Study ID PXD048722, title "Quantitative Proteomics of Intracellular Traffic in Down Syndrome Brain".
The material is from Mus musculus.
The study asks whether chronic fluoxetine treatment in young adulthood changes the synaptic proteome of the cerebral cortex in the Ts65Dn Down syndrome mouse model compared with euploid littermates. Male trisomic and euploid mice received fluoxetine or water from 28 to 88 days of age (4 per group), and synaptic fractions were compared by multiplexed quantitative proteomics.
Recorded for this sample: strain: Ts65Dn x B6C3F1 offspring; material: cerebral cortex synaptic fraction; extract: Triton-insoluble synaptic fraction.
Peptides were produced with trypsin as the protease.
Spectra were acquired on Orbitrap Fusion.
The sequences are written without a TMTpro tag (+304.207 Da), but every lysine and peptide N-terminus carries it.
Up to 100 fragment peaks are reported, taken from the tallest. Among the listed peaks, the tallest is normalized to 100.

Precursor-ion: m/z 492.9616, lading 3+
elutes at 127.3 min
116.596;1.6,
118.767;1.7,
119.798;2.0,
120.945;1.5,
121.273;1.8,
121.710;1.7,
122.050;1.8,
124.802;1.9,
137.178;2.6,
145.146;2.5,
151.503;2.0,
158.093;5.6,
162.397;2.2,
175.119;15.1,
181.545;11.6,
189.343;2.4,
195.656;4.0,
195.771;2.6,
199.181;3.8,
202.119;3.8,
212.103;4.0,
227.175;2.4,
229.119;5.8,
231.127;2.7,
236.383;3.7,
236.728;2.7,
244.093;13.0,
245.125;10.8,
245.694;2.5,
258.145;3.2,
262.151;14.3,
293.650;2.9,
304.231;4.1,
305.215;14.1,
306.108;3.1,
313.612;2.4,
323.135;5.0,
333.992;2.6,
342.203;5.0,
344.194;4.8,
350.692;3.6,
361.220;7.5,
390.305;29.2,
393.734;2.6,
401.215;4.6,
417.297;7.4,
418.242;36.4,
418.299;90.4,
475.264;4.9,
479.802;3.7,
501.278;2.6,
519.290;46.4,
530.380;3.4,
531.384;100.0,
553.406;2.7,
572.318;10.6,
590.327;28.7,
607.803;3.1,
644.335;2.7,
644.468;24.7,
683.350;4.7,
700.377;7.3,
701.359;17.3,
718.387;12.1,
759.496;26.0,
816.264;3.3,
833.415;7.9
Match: ILLDQATGVSR 99%
Elemental formula: C58[13C]7H114N16[15N]2O20; Error: -0.2 ppm; Intensity explained: 82%; Protein: ELAV-like protein 3 (Elavl3, Q60900); Residues: 156-166; Order taken from the database: none
Labelled peaks:
- b2, 531.384
- b1, 418.299
- y5, 519.290
- y4, 418.242
- a1, 390.305
- y6, 590.327
- b4, 759.496
- b3, 644.468
- y7-NH3, 701.359
- y1, 175.119
- y2, 262.151
- tag ion, 305.215
- internal DQ, 244.093
- y7, 718.387
- y2-NH3, 245.125
- y6-H2O, 572.318
- y8, 833.415
- y3, 361.220
- y7-H2O, 700.377
- internal LD, 229.119
- y1-NH3, 158.093
- internal LLD, 342.203
- y3-NH3, 344.194
- y4-NH3, 401.215
- internal LL-CO, 199.181
- y7-H2O++, 350.692
- internal TGV, 258.145
- y5-H2O, 501.278
- internal LL, 227.175